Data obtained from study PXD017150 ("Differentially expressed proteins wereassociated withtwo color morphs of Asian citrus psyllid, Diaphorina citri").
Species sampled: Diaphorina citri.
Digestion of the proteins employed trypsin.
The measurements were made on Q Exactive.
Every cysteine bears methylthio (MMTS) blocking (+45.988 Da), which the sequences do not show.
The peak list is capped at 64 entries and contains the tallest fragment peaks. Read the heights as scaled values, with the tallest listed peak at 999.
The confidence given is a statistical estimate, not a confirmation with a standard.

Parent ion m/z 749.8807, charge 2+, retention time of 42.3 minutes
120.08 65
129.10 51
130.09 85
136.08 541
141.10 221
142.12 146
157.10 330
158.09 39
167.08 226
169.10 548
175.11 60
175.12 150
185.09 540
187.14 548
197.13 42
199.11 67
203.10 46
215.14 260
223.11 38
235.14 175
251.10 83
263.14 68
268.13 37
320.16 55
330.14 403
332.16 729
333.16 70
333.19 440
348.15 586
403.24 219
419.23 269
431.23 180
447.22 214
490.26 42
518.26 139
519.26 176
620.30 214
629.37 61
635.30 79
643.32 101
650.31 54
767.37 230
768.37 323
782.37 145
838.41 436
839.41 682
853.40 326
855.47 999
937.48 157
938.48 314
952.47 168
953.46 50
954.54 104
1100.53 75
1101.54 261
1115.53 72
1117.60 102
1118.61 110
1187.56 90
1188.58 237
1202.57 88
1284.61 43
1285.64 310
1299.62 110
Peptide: ITPSYVAFTADGTR - 99%
Elemental formula: C67H103N17O22; Precursor error: +0.3 ppm; Backbone bonds with an ion: 10 of 13; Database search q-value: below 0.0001; Taxon: Diaphorina citri; Precursor neutral mass: 1497.747 Da; Stretches of unproven order: I1-T2, A10-D11, G12-T13
Peak identities: immonium F = 120.08; immonium Y = 136.08; y1-NH3 = 158.09; y1 = 175.12; a2 = 187.14; b2-H2O = 197.13; b2 = 215.14; int. AFT = 320.16; int. PSY-H2O = 330.14; y3 = 333.19; int. PSY = 348.15; int. VAFT = 419.23; int. PSYV = 447.22; int. PSYVA = 518.26; y5 = 519.26; y6 = 620.30; y7 = 767.37; y8 = 838.41; y9 = 937.48; y10 = 1100.53; y11 = 1187.56; y12 = 1284.61